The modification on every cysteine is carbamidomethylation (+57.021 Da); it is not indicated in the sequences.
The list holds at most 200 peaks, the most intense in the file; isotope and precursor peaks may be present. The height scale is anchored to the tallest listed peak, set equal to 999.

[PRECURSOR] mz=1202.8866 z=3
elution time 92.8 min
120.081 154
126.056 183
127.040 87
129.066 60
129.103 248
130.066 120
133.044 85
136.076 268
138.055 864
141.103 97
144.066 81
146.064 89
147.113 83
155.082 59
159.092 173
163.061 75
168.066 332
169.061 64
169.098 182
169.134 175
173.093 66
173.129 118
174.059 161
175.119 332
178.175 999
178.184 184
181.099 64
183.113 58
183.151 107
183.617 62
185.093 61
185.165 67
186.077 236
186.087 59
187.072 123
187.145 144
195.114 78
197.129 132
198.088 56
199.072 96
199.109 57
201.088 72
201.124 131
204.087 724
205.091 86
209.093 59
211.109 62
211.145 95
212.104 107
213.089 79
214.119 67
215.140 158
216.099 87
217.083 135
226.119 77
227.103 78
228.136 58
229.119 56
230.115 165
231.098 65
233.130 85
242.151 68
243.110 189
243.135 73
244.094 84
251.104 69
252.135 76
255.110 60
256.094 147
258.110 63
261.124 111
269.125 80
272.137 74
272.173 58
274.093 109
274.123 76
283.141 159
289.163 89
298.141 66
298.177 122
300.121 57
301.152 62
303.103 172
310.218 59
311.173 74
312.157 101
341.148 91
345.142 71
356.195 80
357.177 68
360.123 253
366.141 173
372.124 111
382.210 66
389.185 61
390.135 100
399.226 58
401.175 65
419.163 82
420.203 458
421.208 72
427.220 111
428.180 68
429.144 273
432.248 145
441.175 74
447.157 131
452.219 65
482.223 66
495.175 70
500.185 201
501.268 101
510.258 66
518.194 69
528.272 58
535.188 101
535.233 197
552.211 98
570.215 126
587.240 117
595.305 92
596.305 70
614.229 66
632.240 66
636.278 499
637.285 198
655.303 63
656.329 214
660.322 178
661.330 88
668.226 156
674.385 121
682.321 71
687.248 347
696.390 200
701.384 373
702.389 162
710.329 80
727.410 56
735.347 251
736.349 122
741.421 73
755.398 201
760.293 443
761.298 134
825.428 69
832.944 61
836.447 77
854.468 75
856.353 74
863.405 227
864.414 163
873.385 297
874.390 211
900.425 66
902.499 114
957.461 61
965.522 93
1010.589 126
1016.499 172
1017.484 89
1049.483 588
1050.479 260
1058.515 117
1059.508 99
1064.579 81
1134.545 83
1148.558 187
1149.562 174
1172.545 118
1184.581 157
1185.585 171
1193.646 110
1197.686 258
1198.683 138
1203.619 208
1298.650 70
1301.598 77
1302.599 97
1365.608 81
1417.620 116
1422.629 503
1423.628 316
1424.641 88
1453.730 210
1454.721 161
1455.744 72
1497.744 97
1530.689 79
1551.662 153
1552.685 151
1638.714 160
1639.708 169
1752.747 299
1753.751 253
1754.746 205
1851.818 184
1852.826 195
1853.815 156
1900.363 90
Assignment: [+42.0106]-MEGSANQLQPLSETQVVNSEGGCVWQVTDMNR, 99%
Modified residues: acetylation on the N-terminus
Formula: C148H236N44O55S3
Monoisotopic mass: 3605.6185 Da
Cleavages seen: 23 of 31
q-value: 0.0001
Neutral mass: 3605.638 Da
Peak annotations: 175.12 (y1+ +R); 289.16 (y2+ +N); 420.20 (y3+ +M); 535.23 (y4+ +D); 636.28 (y5+ +T); 735.35 (y6+ +V); 863.41 (y7+ +Q); 1049.48 (y8+ +W); 1148.56 (y9+ +V); 1365.61 (y11+ +GC); 1422.63 (y12+ +G); 1551.66 (y13+ +E); 1638.71 (y14+ +S); 1752.75 (y15+ +N); 1851.82 (y16+ +V); 174.06 (b1+ +[+42.0106]-M); 303.10 (b2+ +E); 360.12 (b3+ +G); 447.16 (b4+ +S); 518.19 (b5+ +A); 632.24 (b6+ +N); 760.29 (b7+ +Q); 873.39 (b8+ +L); 272.14 (y2-NH3+); 429.14 (b4-H2O+); 500.19 (b5-H2O+); 614.23 (b6-H2O+); 856.35 (b8-NH3+); 146.06 (a1+); 419.16 (a4+); 198.09 (internal GSA-H2O); 216.10 (internal GSA); 244.09 (internal EGG); 283.14 (internal VNS-H2O); 298.18 (internal PLS); 301.15 (internal VNS); 345.14 (internal EGSA); 356.20 (internal NQL); 427.22 (internal PLSE); 528.27 (internal PLSET); 656.33 (internal PLSETQ); 133.04 (imm. C(cam)); 159.09 (imm. W); 421.21 (y3+ isotope); 637.29 (y5+ isotope); 736.35 (y6+ isotope); 761.30 (b7+ isotope); 864.41 (y7+ isotope); 874.39 (b8+ isotope); 1050.48 (y8+ isotope); 1149.56 (y9+ isotope); 1423.63 (y12+ isotope); 1424.64 (y12+ 2nd isotope); 1639.71 (y14+ isotope); 1753.75 (y15+ isotope); 1754.75 (y15+ 2nd isotope); 1852.83 (y16+ isotope); 1853.82 (y16+ 2nd isotope)

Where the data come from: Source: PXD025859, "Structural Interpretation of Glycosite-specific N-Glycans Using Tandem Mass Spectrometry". Conditions of this sample: organism: Mus musculus; material: brain; treatment: hexosaminidase. The proteins were cleaved with trypsin. Fragment spectra were generated by HCD and measured on Orbitrap Fusion Lumos.